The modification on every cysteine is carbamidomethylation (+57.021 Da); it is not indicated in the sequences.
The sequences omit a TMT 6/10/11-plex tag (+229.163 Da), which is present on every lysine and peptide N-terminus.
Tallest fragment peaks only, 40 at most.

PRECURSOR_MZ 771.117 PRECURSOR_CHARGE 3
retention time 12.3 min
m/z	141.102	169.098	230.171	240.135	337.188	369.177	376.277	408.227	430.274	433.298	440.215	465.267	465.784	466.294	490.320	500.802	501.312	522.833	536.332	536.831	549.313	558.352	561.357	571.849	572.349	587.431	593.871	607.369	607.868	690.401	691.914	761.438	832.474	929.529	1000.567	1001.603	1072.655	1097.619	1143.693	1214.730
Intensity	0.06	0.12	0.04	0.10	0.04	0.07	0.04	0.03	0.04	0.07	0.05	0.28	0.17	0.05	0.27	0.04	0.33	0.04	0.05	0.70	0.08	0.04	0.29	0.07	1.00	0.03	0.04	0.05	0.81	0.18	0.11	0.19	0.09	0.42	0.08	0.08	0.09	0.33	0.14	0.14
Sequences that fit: {"KSGGAAAAAAPAPAAEAGGK": 0.99}
Mods: only the fixed ones
Molecular formula: C92[13C]12H174N25[15N]3O30
Calculated mass: 2310.3264 Da
Cleavages seen: 15 of 19
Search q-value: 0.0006
Source protein: Uncharacterized protein (CHLRE_06g273600v5, A8HVK4)
Residues: 157-176
Precursor neutral mass: 2310.329 Da
Residues the ladder does not order: S2-A5
Interpreted peaks: int AP-CO 141.102, int AP 169.098, intact tag 230.171, int AAP 240.135, y5-NH3++ 337.188, int PAAE 369.177, y1 376.277, y7-NH3++ 408.227, b5++ 430.274, y2 433.298, int PAAEA 440.215, y8++ 465.267, y3 490.320, b7++ 501.312, b8++ 536.831, y10++ 549.313, y4 561.357, b9++ 572.349, b1 587.431, b10++ 607.868, y5 690.401, b12++ 691.914, y6 761.438, y7 832.474, y8 929.529, y9 1000.567, b8 1072.655, y10 1097.619, b9 1143.693, b10 1214.730

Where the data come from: Organism: Chlamydomonas reinhardtii. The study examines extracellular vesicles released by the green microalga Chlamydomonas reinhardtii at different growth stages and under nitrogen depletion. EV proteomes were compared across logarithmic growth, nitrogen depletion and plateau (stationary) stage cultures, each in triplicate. Protease used: trypsin. Acquisition details: instrument Orbitrap Fusion, fragmentation HCD.